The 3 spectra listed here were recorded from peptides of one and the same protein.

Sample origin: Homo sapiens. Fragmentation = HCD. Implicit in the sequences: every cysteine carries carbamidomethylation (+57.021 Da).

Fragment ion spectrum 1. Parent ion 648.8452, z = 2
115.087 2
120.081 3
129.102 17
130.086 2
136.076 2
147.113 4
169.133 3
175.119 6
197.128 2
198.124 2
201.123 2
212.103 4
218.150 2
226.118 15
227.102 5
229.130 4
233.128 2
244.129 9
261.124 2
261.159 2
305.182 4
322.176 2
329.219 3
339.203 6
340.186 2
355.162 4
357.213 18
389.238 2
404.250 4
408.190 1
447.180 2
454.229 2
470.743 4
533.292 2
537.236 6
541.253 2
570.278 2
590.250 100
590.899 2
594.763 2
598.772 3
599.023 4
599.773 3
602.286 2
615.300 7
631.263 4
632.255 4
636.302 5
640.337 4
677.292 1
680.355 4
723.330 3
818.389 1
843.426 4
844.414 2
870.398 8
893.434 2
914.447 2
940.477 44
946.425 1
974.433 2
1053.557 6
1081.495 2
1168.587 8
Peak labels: immonium F at 120.081, y(1)-H2O at 129.102, y(1)-NH3 at 130.086, immonium Y at 136.076, y(1) at 147.113, y(2)-NH3 at 201.123, y(2) at 218.150, b(2)-H2O at 226.118, b(2)-NH3 at 227.102, internal-PY-CO at 233.128, b(2) at 244.129, internal-PY at 261.124, y(3) at 305.182, a(3) at 329.219, b(3)-H2O at 339.203, b(3)-NH3 at 340.186, b(3) at 357.213, y(4) at 404.250, internal-PYF at 408.190, y(8) 2+ at 470.743, y(5) at 533.292, internal-PYFE at 537.236, internal-PYFEV at 636.302, prec-NH3 2+ at 640.337, y(6) at 680.355, internal-PYFEVS at 723.330, y(7) at 843.426, b(7) at 893.434, y(8) at 940.477, y(9) at 1053.557, y(10) at 1168.587
Possible identities:
1. KDIPYFEVSAK 99%

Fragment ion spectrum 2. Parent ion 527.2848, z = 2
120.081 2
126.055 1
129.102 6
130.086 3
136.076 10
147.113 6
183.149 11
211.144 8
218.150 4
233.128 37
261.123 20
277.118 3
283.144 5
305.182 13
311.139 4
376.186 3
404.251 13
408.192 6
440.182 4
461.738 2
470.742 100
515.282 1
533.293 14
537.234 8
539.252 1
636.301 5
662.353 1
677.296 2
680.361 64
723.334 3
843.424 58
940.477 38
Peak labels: immonium F at 120.081, y(1)-H2O at 129.102, y(1)-NH3 at 130.086, immonium Y at 136.076, y(1) at 147.113, a(2) at 183.149, b(2) at 211.144, y(2) at 218.150, internal-PY-CO at 233.128, internal-PY at 261.123, internal-FE at 277.118, internal-YF-CO at 283.144, y(3) at 305.182, internal-YF at 311.139, internal-FEV at 376.186, y(4) at 404.251, internal-PYF at 408.192, internal-YFE at 440.182, y(8)-H2O 2+ at 461.738, y(8) 2+ at 470.742, y(5)-H2O at 515.282, y(5) at 533.293, internal-PYFE at 537.234, internal-YFEV at 539.252, internal-PYFEV at 636.301, y(6)-H2O at 662.353, y(6) at 680.361, internal-PYFEVS at 723.334, y(7) at 843.424, y(8) at 940.477
Possible identities:
1. IPYFEVSAK 99%

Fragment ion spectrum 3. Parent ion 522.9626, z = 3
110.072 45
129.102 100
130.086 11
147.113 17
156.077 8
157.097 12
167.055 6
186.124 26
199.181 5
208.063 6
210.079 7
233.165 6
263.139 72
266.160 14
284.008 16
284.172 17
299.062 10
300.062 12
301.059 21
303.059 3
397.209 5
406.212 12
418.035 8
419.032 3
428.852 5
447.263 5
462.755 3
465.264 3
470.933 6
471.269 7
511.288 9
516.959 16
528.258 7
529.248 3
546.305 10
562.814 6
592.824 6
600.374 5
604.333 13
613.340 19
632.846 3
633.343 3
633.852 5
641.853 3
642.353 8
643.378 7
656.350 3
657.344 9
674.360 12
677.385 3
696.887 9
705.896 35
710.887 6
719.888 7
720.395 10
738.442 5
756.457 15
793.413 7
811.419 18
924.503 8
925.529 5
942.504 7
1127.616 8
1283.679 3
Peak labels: immonium H at 110.072, a(2) at 129.102, y(1)-NH3 at 130.086, y(1) at 147.113, b(2) at 157.097, a(3) at 186.124, internal-YV at 263.139, y(2)-H2O at 266.160, y(2) at 284.172, y(6) 2+ at 406.212, b(9) 2+ at 447.263, y(7) 2+ at 462.755, y(12) 3+ at 470.933, y(12) 3+ M+1 at 471.269, b(10) 2+ at 511.288, prec-H2O 3+ at 516.959, internal-HQYV at 528.258, y(4) at 546.305, y(9) 2+ at 562.814, b(11) 2+ at 592.824, y(10)-H2O 2+ at 604.333, y(10) 2+ at 613.340, b(12)-NH3 2+ at 633.852, b(12) 2+ at 642.353, b(7) at 643.378, y(5) at 674.360, y(11) 2+ at 677.385, y(12)-H2O 2+ at 696.887, y(12) 2+ at 705.896, b(13) 2+ at 710.887, b(8) at 756.457, y(6) at 811.419, y(7) at 924.503
Possible identities:
1. GVGKTSLLHQYVHK 99%

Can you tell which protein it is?
Ras-related protein Rab-7b (RAB7B, Q96AH8).

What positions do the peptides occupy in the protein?
GVGKTSLLHQYVHK (18-31), KDIPYFEVSAK (145-155), IPYFEVSAK (147-155).

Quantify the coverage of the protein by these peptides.
The covered part amounts to 25 of 199 residues (13%).